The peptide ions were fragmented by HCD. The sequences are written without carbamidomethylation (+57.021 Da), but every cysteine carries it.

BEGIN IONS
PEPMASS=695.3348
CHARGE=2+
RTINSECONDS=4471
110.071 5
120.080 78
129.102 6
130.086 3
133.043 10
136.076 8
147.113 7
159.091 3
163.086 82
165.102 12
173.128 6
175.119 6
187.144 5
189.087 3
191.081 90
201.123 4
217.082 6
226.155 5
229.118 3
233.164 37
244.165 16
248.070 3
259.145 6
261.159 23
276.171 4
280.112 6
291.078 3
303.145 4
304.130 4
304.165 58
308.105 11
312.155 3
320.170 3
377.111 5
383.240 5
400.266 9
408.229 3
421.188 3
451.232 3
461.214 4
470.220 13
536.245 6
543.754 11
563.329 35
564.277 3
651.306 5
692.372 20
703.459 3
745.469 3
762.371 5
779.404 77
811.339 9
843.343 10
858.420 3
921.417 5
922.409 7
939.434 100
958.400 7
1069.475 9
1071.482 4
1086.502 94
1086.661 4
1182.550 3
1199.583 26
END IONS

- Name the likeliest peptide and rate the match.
  (+43.01)-FLFCSEYRPK (99%)

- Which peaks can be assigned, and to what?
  [(147.113, "y1 +K"), (244.165, "y2 +P"), (400.266, "y3 +R"), (563.329, "y4 +Y"), (692.372, "y5 +E"), (779.404, "y6 +S"), (939.434, "y7 +C"), (470.220, "y7(2+)"), (1086.502, "y8 +F"), (543.754, "y8(2+)"), (1199.583, "y9 +L"), (191.081, "b1 +(+43.01)-F"), (304.165, "b2 +L"), (451.232, "b3 +F"), (129.102, "y1-18"), (130.086, "y1-17"), (226.155, "y2-18"), (383.240, "y3-17"), (762.371, "y6-17"), (921.417, "y7-18"), (922.409, "y7-17"), (461.214, "y7-18(2+)"), (1069.475, "y8-17"), (1182.550, "y9-17"), (163.086, "a1"), (276.171, "a2"), (189.087, "internal SE-28"), (217.082, "internal SE"), (233.164, "internal LF-28"), (248.070, "internal CS"), (261.159, "internal LF"), (280.112, "internal FC-28"), (308.105, "internal FC"), (320.170, "internal YR"), (377.111, "internal CSE"), (421.188, "internal LFC"), (536.245, "internal SEYR"), (120.080, "F immonium"), (133.043, "C(cam) immonium"), (136.076, "Y immonium")]

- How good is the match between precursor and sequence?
  The mass error is +0.2 ppm, as the calculated m/z is 695.3346.

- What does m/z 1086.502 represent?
  The peak at m/z 1086.502 is the ion y8, which here means the last 8 residues (FCSEYRPK), charge 1+.